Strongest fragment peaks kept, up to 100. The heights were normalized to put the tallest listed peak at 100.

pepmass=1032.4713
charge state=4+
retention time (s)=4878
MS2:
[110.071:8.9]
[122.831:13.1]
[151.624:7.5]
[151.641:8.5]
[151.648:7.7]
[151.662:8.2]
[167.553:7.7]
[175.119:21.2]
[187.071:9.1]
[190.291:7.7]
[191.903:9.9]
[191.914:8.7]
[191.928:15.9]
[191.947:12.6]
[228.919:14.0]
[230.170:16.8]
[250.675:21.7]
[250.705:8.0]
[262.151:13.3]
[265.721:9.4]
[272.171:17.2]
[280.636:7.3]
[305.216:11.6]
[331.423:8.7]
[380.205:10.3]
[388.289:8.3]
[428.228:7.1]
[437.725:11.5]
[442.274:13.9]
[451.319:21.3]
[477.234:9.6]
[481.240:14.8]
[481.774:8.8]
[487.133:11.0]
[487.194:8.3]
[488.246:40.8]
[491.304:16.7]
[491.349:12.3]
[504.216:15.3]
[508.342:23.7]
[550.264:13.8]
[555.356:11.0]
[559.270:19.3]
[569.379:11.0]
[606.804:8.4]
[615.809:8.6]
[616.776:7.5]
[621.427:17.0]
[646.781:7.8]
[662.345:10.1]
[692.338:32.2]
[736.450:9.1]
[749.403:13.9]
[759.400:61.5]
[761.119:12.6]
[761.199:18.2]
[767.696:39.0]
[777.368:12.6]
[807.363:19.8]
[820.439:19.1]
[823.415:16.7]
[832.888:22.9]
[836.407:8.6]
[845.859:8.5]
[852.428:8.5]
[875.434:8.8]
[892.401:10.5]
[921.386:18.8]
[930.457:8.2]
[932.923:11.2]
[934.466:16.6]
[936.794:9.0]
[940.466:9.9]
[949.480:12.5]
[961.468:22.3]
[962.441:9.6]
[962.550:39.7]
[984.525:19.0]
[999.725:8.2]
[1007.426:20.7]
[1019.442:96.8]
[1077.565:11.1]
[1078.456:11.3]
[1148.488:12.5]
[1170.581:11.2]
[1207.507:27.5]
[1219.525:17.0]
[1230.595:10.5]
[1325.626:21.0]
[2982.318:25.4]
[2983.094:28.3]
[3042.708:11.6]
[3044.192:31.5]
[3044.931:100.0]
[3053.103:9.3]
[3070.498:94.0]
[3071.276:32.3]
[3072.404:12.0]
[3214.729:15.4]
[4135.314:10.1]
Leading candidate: (tmtpro)-GGQDDDDAETGLT(ph)EGEGEGEEEK(tmtpro)EPENLGK(tmtpro) (55%); (tmtpro)-GGQDDDDAET(ph)GLTEGEGEGEEEK(tmtpro)EPENLGK(tmtpro) (35%)
Peaks accounted for under the best match: 1207.507 is b9 | 508.342 is y2 | 451.319 is y1 | 1007.426 is b7 | 621.427 is y3 | 823.415 is y17 3+ | 777.368 is b5 | 305.216 is intact tag | 1078.456 is b8 | 892.401 is b6 | 662.345 is b4 | 940.466 is y20 3+

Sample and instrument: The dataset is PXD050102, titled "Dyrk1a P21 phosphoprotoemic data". Taxonomy: Mus musculus. The sample: material: whole brain; time: postnatal day 21; extract: phosphopeptide immunoaffinity enrichment. The proteins had been digested by trypsin. MS/MS on Orbitrap Fusion, fragmentation by HCD.